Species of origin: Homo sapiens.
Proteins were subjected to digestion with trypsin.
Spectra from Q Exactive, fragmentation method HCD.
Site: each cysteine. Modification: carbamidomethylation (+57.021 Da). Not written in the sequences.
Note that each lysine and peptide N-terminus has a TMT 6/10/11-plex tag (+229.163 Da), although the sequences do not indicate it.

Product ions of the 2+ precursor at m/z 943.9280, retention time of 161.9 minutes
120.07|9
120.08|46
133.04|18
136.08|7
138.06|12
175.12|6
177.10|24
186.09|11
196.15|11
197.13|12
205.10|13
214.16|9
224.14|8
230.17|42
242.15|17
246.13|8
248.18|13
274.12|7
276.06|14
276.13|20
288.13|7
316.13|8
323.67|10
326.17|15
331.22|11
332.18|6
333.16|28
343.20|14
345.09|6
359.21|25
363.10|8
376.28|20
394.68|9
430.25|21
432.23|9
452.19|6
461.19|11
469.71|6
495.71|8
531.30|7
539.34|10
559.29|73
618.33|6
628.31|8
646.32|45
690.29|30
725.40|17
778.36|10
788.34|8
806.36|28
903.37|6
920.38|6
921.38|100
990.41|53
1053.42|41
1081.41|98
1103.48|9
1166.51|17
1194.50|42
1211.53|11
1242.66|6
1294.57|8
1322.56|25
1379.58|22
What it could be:
1. EAESCDCLQGFQLT - secure
Formula: C75[13C]4H124N19[15N]O29S2 | Calculated mass: 1885.8389 Da | Matched intensity: 73% | Bond coverage: 11 of 13 | Neutral mass: 1885.841 Da | Order not fixed by the main ion series: F11-L13
Explained peaks: 120.07 [y1], 120.08 [imm(F)], 133.04 [imm(C(cam))], 177.10 [int. GF-CO], 186.09 [int. QG], 205.10 [int. GF], 214.16 [int. LQ-CO], 230.17 [tag ion], 242.15 [int. LQ], 246.13 [int. CL-CO], 274.12 [int. CL], 276.06 [int. CD], 276.13 [int. FQ], 331.22 [a1], 333.16 [int. QGF], 343.20 [y3-H2O], 345.09 [int. SCD-H2O], 359.21 [b1], 363.10 [int. SCD], 430.25 [b2], 531.30 [a3], 559.29 [b3], 618.33 [a4], 628.31 [b4-H2O], 646.32 [b4], 778.36 [a5], 788.34 [b5-H2O], 806.36 [b5], 903.37 [b6-H2O], 921.38 [b6], 1053.42 [a7], 1081.41 [b7], 1166.51 [a8], 1194.50 [b8], 1294.57 [a9], 1322.56 [b9], 1379.58 [b10]